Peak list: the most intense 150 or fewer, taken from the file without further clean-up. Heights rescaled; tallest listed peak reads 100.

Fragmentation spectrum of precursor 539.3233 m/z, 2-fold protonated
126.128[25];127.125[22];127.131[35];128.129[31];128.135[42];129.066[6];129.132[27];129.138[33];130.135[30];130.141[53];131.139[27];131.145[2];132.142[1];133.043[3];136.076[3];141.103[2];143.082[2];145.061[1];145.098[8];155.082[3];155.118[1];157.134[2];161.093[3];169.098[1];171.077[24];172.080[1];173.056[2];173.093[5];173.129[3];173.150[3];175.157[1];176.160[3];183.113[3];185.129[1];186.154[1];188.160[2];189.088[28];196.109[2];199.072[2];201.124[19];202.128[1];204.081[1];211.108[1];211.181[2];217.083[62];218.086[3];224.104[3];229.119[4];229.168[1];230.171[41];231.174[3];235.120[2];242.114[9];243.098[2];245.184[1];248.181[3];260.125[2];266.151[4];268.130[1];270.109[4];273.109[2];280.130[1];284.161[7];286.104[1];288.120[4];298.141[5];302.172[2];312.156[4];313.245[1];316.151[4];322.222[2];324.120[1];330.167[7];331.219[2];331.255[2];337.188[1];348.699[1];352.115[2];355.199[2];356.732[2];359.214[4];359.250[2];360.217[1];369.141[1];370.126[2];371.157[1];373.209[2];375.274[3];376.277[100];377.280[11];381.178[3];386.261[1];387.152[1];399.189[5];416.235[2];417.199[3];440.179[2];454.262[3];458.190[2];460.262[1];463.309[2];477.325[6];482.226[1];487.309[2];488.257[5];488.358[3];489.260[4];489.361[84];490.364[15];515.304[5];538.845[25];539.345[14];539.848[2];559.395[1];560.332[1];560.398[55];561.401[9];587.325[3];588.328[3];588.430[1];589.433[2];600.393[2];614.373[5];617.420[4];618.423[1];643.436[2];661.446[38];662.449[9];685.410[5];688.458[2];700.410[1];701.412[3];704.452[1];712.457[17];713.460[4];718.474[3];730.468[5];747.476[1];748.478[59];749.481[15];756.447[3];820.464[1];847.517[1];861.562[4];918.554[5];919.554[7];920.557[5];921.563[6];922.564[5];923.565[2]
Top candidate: TDISTALK(tmt)
Probability: 0.98
Other possibilities: none found
Modifications: a TMT 6/10/11-plex tag on K8 | Elemental formula: C44[13C]4H85N10[15N]O16 | Precursor error: +3.7 ppm | Explained intensity: 76% | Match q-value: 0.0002 | Residues the ladder does not order: T1-D2
Ion assignments: {"376.277": "y1", "489.361": "y2", "560.398": "y3", "661.446": "y4", "748.478": "y5", "861.562": "y6", "217.083": "b2", "330.167": "b3", "417.199": "b4", "359.250": "y1-NH3", "643.436": "y4-H2O", "322.222": "y4-H2O^2", "730.468": "y5-H2O", "199.072": "b2-H2O", "312.156": "b3-H2O", "399.189": "b4-H2O", "189.088": "a2", "302.172": "a3", "145.098": "int. TA-CO", "155.082": "int. TA-H2O", "157.134": "int. AL-CO", "173.093": "int. TA", "173.129": "int. IS-CO", "183.113": "int. IS-H2O", "185.129": "int. AL", "201.124": "int. IS", "229.119": "int. DI", "242.114": "int. STA-H2O", "260.125": "int. STA", "298.141": "int. DIS-H2O", "316.151": "int. DIS", "373.209": "int. ISTA", "230.171": "cleaved tag", "126.128": "reporter ion", "127.125": "reporter ion", "127.131": "reporter ion", "128.129": "reporter ion", "128.135": "reporter ion", "129.132": "reporter ion", "129.138": "reporter ion", "130.135": "reporter ion", "130.141": "reporter ion", "131.139": "reporter ion", "131.145": "reporter ion", "132.142": "reporter ion isotope", "202.128": "int. IS isotope", "218.086": "b2 isotope", "231.174": "cleaved tag isotope", "377.280": "y1 isotope", "490.364": "y2 isotope", "561.401": "y3 isotope", "662.449": "y4 isotope", "749.481": "y5 isotope"}

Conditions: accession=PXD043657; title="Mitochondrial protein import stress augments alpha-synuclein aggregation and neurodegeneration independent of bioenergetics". The analysed material came from Mus musculus. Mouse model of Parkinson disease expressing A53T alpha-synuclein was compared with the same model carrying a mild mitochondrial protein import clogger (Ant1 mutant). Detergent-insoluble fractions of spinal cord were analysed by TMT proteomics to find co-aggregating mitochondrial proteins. Recorded for this sample: material: spinal cord, Triton X-100 insoluble fraction; extract: 0.5% Triton X-100 insoluble fraction. The peptides come from proteins digested with trypsin. Data acquired on Orbitrap Fusion Lumos.